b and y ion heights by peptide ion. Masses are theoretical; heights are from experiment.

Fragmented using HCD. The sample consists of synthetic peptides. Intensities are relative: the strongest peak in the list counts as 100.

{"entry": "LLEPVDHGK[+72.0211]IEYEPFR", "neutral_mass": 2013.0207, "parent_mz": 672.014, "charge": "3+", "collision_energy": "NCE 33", "mz": [829.912, 1210.610, 227.175, 419.240, 840.389, 711.346, 953.473, 674.338, 731.852, 175.119, 1347.669, 1153.589, 548.283, 1462.696, 781.386, 894.434, 950.976, 356.218, 1561.765, 1061.563, 210.124, 322.187, 1658.817], "intensity": [100, 66, 65, 51, 37, 32, 29, 28, 21, 19, 17, 16, 14, 14, 12, 12, 10, 6, 3, 2, 2, 1, 1], "assignment": ["y13(2+)", "y9", "b2", "y3", "y6", "y5", "y7", "y10(2+)", "y11(2+)", "y1", "y10", "y8", "y4", "y11", "y12(2+)", "y14(2+)", "y15(2+)", "b3", "y12", "b9", "y3(2+)", "y2", "y13"]}

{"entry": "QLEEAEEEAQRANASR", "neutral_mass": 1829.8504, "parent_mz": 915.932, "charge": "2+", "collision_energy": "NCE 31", "mz": [175.119, 262.151, 873.465, 566.279, 371.193, 666.319, 242.150, 518.268, 447.231, 730.840, 829.357, 333.188, 571.272, 501.757, 700.315, 828.877, 1656.746, 1331.630, 958.400, 1002.508, 795.361, 630.800, 802.428], "intensity": [100, 39, 38, 29, 25, 22, 19, 18, 15, 10, 9, 9, 6, 6, 5, 3, 3, 3, 1, 1, 1, 1, 1], "assignment": ["y1", "y2", "y8", "y10(2+)", "b3", "y12(2+)", "b2", "y5", "y4", "y13(2+)", "b7", "y3", "b5", "y9(2+)", "b6", "b15(2+)", "b15", "y12", "b8", "y9", "y14(2+)", "y11(2+)", "y7"]}

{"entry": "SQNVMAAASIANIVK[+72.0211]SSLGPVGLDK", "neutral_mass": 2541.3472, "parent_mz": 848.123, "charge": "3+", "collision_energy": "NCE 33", "mz": [685.388, 972.536, 1172.652, 432.245, 216.098, 1271.721, 628.366, 885.504, 330.141, 429.209, 798.472, 262.140, 702.324, 773.361, 147.113, 631.287, 560.250, 860.393, 1498.848, 1569.885, 1044.514, 375.224, 1158.557, 636.364, 829.433, 586.830, 1370.710], "intensity": [100, 89, 60, 48, 47, 47, 46, 41, 34, 31, 29, 20, 17, 17, 17, 14, 10, 9, 9, 8, 6, 6, 4, 3, 3, 3, 3], "assignment": ["y7", "y10", "y11", "y4", "b2", "y12", "y6", "y9", "b3", "b4", "y8", "y2", "b7", "b8", "y1", "b6", "b5", "b9", "y14", "y15", "b11", "y3", "b12", "y12(2+)", "b16(2+)", "y11(2+)", "b14"]}

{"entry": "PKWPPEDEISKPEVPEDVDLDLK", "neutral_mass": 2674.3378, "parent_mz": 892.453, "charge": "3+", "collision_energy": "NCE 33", "mz": [412.234, 1132.563, 226.155, 1368.689, 1043.526, 1084.036, 147.113, 1179.568, 260.197, 1225.602, 1583.816, 488.308, 522.266, 1208.581, 1142.594, 1092.536, 654.335, 748.896, 1094.526, 817.430, 375.224], "intensity": [100, 95, 86, 82, 81, 36, 34, 30, 26, 24, 21, 17, 15, 14, 13, 12, 11, 11, 10, 10, 8], "assignment": ["b3", "y20(2+)", "b2", "y12", "y9", "y19(2+)", "y1", "b10", "y2", "y21(2+)", "y14", "y4", "y9(2+)", "b21(2+)", "y10", "b9", "b11(2+)", "y13(2+)", "b19(2+)", "y7", "y3"]}

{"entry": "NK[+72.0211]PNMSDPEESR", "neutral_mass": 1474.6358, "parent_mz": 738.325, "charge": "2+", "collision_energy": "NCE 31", "mz": [1161.484, 315.166, 617.289, 175.119, 262.151, 950.388, 819.348, 581.246, 1064.431, 391.194, 412.219, 681.304, 744.334, 732.316, 1085.457, 651.269, 520.236, 956.414], "intensity": [100, 69, 53, 51, 21, 11, 10, 8, 8, 6, 3, 3, 2, 1, 1, 1, 1, 1], "assignment": ["y10", "b2", "y5", "y1", "y2", "y8", "y7", "y10(2+)", "y9", "y3", "b3", "y11(2+)", "b6", "y6", "b9", "b11(2+)", "y4", "b8"]}

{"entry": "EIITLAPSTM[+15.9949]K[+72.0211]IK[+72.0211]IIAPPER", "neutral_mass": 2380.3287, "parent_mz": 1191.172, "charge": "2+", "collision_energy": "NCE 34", "mz": [498.267, 569.304, 1740.956, 995.588, 682.388, 795.472, 175.119, 1108.672, 1308.789, 1811.994, 401.214, 870.982, 1455.824, 1925.078, 304.162, 1643.904, 1556.872, 243.134], "intensity": [100, 39, 22, 21, 19, 12, 11, 11, 6, 5, 5, 2, 1, 1, 1, 1, 1, 1], "assignment": ["y4", "y5", "y14", "y8", "y6", "y7", "y1", "y9", "y10", "y15", "y3", "y14(2+)", "y11", "y16", "y2", "y13", "y12", "b2"]}

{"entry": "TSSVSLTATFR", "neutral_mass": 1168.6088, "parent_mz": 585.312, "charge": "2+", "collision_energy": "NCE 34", "mz": [795.436, 595.320, 981.536, 175.119, 708.404, 894.504, 189.087, 494.272, 423.235, 276.119, 1068.568, 322.187, 398.222], "intensity": [100, 42, 38, 36, 22, 22, 16, 15, 6, 5, 4, 2, 1], "assignment": ["y7", "y5", "y9", "y1", "y6", "y8", "b2", "y4", "y3", "b3", "y10", "y2", "y7(2+)"]}

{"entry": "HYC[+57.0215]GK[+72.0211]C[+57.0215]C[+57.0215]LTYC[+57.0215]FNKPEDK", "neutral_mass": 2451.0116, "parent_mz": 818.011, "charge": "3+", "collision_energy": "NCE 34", "mz": [488.235, 301.130, 262.140, 877.441, 616.330, 730.373, 147.113, 518.182, 391.182, 519.683, 365.690, 439.224], "intensity": [100, 40, 34, 34, 23, 19, 18, 8, 5, 3, 2, 2], "assignment": ["y4", "b2", "y2", "y7", "y5", "y6", "y1", "b4", "y3", "b7(2+)", "y6(2+)", "y7(2+)"]}

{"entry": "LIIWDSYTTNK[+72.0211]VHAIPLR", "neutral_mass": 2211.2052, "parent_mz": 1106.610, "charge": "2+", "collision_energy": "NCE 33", "mz": [385.256, 227.175, 175.119, 706.436, 1686.881, 1321.759, 1119.663, 498.340, 1571.854, 1220.711, 1484.822, 805.504, 1872.960, 569.377, 1005.620], "intensity": [100, 77, 67, 54, 50, 42, 31, 30, 29, 23, 23, 21, 20, 19, 18], "assignment": ["y3", "b2", "y1", "y6", "y14", "y11", "y9", "y4", "y13", "y10", "y12", "y7", "y15", "y5", "y8"]}

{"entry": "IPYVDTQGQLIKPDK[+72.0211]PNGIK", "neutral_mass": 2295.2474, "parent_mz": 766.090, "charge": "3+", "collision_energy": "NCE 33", "mz": [940.510, 933.504, 740.430, 147.113, 854.983, 728.430, 1068.605, 211.144, 1002.489, 962.031, 1043.563, 912.497, 528.314, 534.806, 260.197], "intensity": [100, 87, 76, 67, 45, 41, 39, 37, 35, 35, 28, 25, 24, 19, 17], "assignment": ["y8", "b16(2+)", "y13(2+)", "y1", "y15(2+)", "y6", "y9", "b2", "b9", "y17(2+)", "y18(2+)", "y16(2+)", "y5", "y9(2+)", "y2"]}

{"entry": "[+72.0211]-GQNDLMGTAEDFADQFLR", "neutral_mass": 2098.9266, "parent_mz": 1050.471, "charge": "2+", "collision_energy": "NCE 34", "mz": [487.178, 1369.638, 258.108, 563.330, 896.462, 600.262, 1211.569, 1500.679, 175.119, 1140.532, 130.050, 1011.489, 372.151, 1312.617, 749.394, 678.357, 435.271, 288.203, 1613.763, 731.303, 788.324, 1728.790], "intensity": [100, 57, 52, 39, 30, 26, 26, 25, 19, 19, 17, 16, 13, 12, 11, 10, 10, 7, 4, 3, 1, 1], "assignment": ["b4", "y12", "b2", "y4", "y7", "b5", "y10", "y13", "y1", "y9", "b1", "y8", "b3", "y11", "y6", "y5", "y3", "y2", "y14", "b6", "b7", "y15"]}

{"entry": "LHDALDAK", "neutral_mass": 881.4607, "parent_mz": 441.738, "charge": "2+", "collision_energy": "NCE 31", "mz": [218.150, 632.325, 385.196, 251.150, 147.113, 665.325, 366.177, 333.177, 769.384, 517.298, 437.214, 550.298, 446.261, 736.362, 259.153], "intensity": [100, 59, 56, 53, 45, 37, 16, 13, 13, 10, 9, 7, 6, 5, 1], "assignment": ["y2", "y6", "y7(2+)", "b2", "y1", "b6", "b3", "y3", "y7", "y5", "b4", "b5", "y4", "b7", "y5(2+)"]}

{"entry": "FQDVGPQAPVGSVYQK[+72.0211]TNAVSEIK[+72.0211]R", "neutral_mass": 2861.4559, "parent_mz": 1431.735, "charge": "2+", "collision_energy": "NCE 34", "mz": [704.394, 1089.590, 391.161, 1580.828, 1289.706, 988.542, 1823.950, 1417.765, 175.119, 874.499, 803.462, 843.400, 276.134, 375.235, 488.319, 1679.896, 1010.539, 1766.928, 617.362, 547.251, 490.230, 772.362, 1158.613, 1923.018, 1046.058, 1039.521, 644.304, 1187.124], "intensity": [100, 71, 68, 67, 54, 47, 46, 42, 36, 35, 35, 34, 33, 31, 30, 22, 22, 17, 16, 13, 13, 12, 10, 9, 8, 8, 5, 3], "assignment": ["y5", "y9", "b3", "y12", "y10", "y8", "y15", "y11", "y1", "y7", "y6", "b8", "b2", "y2", "y3", "y13", "y17(2+)", "y14", "y4", "b5", "b4", "b7", "y20(2+)", "y16", "y18(2+)", "b10", "b6", "y21(2+)"]}